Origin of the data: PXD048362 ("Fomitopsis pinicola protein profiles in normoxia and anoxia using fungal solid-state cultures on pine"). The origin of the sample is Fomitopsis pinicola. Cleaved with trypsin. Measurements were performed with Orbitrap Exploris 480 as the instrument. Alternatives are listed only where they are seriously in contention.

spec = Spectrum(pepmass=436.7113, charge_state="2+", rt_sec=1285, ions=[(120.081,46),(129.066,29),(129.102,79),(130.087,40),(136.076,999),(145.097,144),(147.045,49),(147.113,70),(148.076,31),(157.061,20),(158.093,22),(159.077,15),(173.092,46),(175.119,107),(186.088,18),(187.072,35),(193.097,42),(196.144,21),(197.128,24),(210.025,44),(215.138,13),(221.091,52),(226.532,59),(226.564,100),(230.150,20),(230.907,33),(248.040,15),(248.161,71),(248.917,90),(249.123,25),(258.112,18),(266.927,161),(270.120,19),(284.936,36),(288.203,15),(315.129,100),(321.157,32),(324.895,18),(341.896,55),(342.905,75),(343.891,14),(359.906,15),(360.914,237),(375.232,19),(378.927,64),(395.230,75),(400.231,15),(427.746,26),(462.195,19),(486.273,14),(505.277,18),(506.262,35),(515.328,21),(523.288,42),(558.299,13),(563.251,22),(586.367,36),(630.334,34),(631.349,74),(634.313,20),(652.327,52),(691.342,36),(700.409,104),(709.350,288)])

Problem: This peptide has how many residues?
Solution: Residues: 7.

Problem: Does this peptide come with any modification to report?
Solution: None to report.

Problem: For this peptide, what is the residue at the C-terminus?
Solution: Lysine [K].

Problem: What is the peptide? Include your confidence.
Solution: YGEQFTK
Estimated probability: 0.99

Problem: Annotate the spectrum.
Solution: {"120.081": "F immonium", "129.102": "y1-H2O", "130.087": "y1-NH3", "136.076": "Y immonium", "147.113": "y1", "159.077": "internal-GE-CO", "187.072": "internal-GE", "193.097": "a2", "221.091": "b2", "230.150": "y2-H2O", "248.161": "y2", "249.123": "internal-FT", "315.129": "internal-GEQ", "395.230": "y3", "462.195": "internal-GEQF", "505.277": "y4-H2O", "506.262": "y4-NH3", "523.288": "y4", "634.313": "y5-H2O", "652.327": "y5", "691.342": "y6-H2O", "709.350": "y6"}

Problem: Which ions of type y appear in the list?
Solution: y1, y2, y3, y4, y5 and y6.

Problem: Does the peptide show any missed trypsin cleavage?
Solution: None were missed.

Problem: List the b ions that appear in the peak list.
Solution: b2.